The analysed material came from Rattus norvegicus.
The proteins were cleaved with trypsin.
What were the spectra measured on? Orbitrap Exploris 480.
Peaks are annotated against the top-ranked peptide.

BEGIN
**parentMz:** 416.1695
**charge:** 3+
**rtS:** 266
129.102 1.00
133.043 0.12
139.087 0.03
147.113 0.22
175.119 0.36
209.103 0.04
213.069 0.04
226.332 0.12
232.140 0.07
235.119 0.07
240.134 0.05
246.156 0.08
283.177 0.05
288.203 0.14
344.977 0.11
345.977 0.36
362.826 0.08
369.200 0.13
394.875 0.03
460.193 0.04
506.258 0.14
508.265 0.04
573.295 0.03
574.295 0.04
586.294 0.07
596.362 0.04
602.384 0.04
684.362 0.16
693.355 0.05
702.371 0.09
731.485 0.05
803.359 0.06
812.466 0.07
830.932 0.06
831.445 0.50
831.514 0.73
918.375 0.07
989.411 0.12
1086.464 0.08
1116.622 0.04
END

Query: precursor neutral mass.
Neutral mass = 3 × (m/z − 1.00728) = 1245.487 Da.

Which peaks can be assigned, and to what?
y1 at 175.119, y2 at 232.140, y3 at 369.200, y4 at 506.258, y7 at 918.375, y8 at 989.411, y9 at 1086.464, y9^3+ at 362.826, a1 at 133.043

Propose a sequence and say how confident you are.
C(+57.02)PADC(+57.02)HHHGR (confidence 99%)